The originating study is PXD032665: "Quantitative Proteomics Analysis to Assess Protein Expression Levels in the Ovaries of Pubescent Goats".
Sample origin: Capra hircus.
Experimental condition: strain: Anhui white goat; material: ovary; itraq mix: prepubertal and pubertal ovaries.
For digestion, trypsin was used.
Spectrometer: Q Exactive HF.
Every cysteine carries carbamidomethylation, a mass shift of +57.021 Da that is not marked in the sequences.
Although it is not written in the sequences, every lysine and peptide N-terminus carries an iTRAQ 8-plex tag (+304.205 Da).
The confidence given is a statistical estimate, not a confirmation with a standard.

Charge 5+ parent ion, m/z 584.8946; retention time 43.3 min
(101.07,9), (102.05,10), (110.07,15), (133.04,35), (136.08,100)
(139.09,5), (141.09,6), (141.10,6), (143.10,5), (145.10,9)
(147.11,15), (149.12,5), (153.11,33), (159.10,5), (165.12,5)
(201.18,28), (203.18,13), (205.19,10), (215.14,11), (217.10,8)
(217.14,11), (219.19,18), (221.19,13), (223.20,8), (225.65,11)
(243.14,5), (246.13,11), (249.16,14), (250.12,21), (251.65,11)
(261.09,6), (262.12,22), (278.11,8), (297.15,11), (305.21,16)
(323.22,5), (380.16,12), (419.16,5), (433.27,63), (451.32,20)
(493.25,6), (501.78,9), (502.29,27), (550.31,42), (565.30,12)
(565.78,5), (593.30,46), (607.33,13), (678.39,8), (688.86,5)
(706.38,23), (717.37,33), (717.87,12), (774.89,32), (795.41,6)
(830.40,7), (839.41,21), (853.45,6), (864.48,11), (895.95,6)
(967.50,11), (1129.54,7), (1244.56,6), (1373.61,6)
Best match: QCIFNYLEN[+0.9840]GYNPHREEK
Assignment confidence: firm, 98%
Modifications: deamidation on N9 | Calculated mass: 2919.4435 Da | Precursor mass error: -2.4 ppm | Explained intensity: 62% | Backbone bonds with an ion: 14 of 17 | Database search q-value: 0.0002 | Precursor neutral mass: 2919.437 Da
Ion assignments:
- 101.07: imm(Q)
- 102.05: imm(E)
- 110.07: imm(H)
- 133.04: imm(C(cam))
- 136.08: imm(Y)
- 215.14: internal LE-CO
- 243.14: internal LE
- 250.12: internal NY-CO
- 262.12: internal FN
- 278.11: internal NY
- 305.21: cleaved tag
- 433.27: b1+
- 451.32: y1+
- 501.78: y5++
- 550.31: y6++
- 565.30: a2+
- 593.30: b2+
- 607.33: y7++
- 678.39: a3+
- 688.86: y8++
- 706.38: b3+
- 717.37: y9++
- 774.89: y10++
- 830.40: y11-H2O++
- 839.41: y11++
- 853.45: b4+
- 895.95: y12++
- 967.50: b5+